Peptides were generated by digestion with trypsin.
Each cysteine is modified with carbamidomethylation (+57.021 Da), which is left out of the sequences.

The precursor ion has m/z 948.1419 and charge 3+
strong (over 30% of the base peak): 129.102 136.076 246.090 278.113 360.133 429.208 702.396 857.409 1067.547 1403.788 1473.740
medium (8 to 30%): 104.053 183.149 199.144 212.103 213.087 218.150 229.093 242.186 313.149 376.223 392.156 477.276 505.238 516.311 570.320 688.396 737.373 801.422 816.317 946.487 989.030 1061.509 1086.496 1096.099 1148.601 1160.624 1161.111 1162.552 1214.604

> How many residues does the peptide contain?
Its length is 25 residues.

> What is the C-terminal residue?
K, that is, lysine.

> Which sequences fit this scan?
MNNYETLYVLKPTLTDEETAANIAK (prob. 99%)

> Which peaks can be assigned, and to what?
218.150 = y2, 516.311 = y5, 688.396 = y7, 946.487 = y9, 1061.509 = y10, 1162.552 = y11, 1473.740 = y14, 737.373 = y14^2, 801.422 = y15^2, 989.030 = y18^2, 1096.099 = y20^2, 1160.624 = y21^2, 246.090 = b2, 360.133 = b3, 129.102 = y1-18, 570.320 = y6-17, 376.223 = internal-LYV, 392.156 = internal-NNY, 104.053 = immonium M, 136.076 = immonium Y

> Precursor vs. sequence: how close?
The expected m/z is 948.1442, making the error -2.4 ppm.

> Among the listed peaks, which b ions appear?
b2 and b3.